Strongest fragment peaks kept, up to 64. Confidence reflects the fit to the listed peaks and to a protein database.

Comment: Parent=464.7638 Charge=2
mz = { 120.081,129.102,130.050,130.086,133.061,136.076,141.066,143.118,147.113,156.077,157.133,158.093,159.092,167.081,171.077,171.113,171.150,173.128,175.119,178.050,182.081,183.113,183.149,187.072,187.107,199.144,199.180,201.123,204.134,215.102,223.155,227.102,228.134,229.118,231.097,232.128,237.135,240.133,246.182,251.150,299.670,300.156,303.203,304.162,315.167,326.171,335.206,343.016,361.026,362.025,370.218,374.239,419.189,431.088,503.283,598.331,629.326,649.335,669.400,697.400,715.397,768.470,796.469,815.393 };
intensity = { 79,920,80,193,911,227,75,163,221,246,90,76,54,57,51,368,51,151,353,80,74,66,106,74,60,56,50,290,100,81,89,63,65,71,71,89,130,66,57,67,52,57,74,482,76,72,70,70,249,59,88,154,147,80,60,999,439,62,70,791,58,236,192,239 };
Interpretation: VNRIDVVN [0.98]
Monoisotopic mass: 927.5138 Da
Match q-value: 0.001
Peptide ends: one end was not made by the enzyme
Assignments: 598.331 = b5; 133.061 = y1; 697.400 = b6; 768.470 = a7; 796.469 = b7; 232.128 = y2; 370.218 = b3; 215.102 = y2-NH3; 669.400 = a6; 299.670 = b5²⁺

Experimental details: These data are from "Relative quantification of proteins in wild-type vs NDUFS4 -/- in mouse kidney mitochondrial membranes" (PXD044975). The origin of the sample is Mus musculus. Recorded for this sample: material: kidney mitochondrial membranes; genotype: Ndufs4 knockout (-/-); health: Leigh syndrome model; time: age 4-5 weeks. The proteins had been digested by trypsin. The peptide ions were fragmented by HCD; the mass spectrometer was Q Exactive HF.